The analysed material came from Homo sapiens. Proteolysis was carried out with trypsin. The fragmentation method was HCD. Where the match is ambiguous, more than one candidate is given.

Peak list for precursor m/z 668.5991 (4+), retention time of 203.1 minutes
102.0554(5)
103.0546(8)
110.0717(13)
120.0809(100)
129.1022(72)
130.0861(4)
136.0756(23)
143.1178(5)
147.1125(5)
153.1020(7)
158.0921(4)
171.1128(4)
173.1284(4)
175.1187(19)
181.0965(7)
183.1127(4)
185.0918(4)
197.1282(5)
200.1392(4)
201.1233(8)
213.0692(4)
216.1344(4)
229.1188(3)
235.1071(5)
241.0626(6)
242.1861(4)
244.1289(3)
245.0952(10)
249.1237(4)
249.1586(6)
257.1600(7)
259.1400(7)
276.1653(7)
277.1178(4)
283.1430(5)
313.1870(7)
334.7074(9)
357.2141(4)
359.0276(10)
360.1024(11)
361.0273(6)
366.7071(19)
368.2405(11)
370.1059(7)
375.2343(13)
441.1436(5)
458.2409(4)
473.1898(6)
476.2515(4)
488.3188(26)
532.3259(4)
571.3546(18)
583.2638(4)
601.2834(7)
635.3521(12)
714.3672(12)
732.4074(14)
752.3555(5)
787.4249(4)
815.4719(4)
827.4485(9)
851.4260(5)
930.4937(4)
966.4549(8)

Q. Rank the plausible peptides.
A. LKDEDLLPSKYFEVDFPM[Oxidation]IVTR
Est. probability: 0.99

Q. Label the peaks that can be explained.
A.
102.06	immonium E
120.08	immonium F
136.08	immonium Y
158.09	y1-NH3
173.13	internal VT-CO
175.12	y1
183.11	internal VT-H2O
185.09	internal PS
201.12	internal VT
216.13	internal SK
229.12	internal DL
242.19	b2
244.13	internal KD
245.10	internal PM[Oxidation]
249.12	internal FE-CO
259.14	y2-NH3
276.17	y2
277.12	internal FE
313.19	internal PSK
334.71	y6-CH4SO++
357.21	b3
360.10	internal DED
366.71	y6++
375.23	y3
473.19	internal DEDL
476.25	internal PSKY
488.32	y4
571.35	y5-CH4SO
601.28	b5
635.35	y5
714.37	b6
732.41	y6
752.36	internal PSKYFE
815.47	y7-CH4SO
827.45	b7

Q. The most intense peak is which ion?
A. m/z 120.0809 corresponds to immonium F, i.e. the immonium ion of phenylalanine.